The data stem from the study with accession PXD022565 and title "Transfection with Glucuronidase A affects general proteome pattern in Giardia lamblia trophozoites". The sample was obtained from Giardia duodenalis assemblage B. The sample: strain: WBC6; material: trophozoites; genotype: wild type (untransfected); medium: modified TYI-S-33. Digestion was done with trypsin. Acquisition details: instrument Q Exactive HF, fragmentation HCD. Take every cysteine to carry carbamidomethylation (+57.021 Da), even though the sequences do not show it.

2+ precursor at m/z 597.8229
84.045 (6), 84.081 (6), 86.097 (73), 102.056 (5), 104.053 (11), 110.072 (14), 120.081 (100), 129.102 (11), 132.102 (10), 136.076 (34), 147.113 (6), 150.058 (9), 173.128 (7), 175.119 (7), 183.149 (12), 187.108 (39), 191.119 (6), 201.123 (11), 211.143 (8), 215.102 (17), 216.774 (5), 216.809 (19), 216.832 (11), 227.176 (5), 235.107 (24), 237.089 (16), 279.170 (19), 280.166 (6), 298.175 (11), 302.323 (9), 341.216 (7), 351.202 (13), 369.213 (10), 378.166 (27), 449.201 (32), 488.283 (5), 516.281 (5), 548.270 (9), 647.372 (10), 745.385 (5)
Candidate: DVYAVPISAFL (confidence 99%)
Mods: none
Molecular formula: C58H87N11O16
Monoisotopic mass: 1193.6332 Da
Intensity explained: 72%
Cleavages seen: 6 of 10
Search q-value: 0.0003
Precursor neutral mass: 1193.631 Da
Stretches of unproven order: D1-V2, P6-A9
Labelled peaks:
m/z 86.10: immonium L/I
m/z 120.08: immonium F
m/z 132.10: y1
m/z 136.08: immonium Y
m/z 173.13: IS-CO internal
m/z 183.15: PI-CO internal
m/z 187.11: a2
m/z 201.12: IS internal
m/z 211.14: PI internal
m/z 215.10: b2
m/z 235.11: YA internal
m/z 279.17: y2
m/z 280.17: PIS-H2O internal
m/z 298.18: PIS internal
m/z 369.21: PISA internal
m/z 378.17: b3
m/z 449.20: b4
m/z 516.28: PISAF internal
m/z 548.27: b5
m/z 647.37: y6